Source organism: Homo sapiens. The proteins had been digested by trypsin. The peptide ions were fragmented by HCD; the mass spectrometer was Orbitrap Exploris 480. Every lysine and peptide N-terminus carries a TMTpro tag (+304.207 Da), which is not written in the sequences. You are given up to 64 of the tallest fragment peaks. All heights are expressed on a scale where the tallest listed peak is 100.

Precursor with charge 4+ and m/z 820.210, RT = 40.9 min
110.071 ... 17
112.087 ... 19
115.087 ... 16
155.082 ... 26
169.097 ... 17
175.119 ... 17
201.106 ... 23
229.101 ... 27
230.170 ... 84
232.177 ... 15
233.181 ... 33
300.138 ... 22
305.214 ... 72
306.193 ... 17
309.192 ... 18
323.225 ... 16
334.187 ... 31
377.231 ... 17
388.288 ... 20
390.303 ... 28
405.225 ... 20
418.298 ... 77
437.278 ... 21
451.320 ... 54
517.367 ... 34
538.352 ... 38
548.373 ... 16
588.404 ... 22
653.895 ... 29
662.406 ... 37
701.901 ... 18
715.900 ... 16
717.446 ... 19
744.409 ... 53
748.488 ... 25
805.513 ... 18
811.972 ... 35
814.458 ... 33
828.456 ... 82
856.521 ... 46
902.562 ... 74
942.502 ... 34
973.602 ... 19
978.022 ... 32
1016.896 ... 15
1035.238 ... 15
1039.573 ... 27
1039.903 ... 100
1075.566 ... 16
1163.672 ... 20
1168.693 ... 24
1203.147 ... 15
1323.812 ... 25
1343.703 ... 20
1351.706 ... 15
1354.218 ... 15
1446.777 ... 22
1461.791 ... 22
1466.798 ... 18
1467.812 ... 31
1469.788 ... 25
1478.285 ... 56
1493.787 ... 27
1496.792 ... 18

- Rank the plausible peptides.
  {"IVAERPGTNSTGPAPMAPPRAPGPLSK": 0.99}

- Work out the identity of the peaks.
  451.320: y1 | 538.352: y2 | 748.488: y4 | 805.513: y5 | 902.562: y6 | 973.602: y7 | 1323.812: y10 | 662.406: y10^2 | 811.972: y13^2 | 1203.147: y22^2 | 418.298: b1 | 517.367: b2 | 588.404: b3 | 717.446: b4 | 437.278: b5^2 | 715.900: b11^2 | 744.409: b12^2 | 828.456: b14^2 | 942.502: b16^2 | 978.022: b17^2 | 653.895: y10-NH3^2 | 856.521: b5-NH3 | 390.303: a1 | 155.082: internal PG | 169.097: internal PA | 201.106: internal PM-CO | 229.101: internal PM | 300.138: internal APM | 112.087: imm(R-NH3) | 305.214: whole tag

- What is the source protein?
  Transcription intermediary factor 1-beta (TRIM28, Q13263), residues 408 to 434.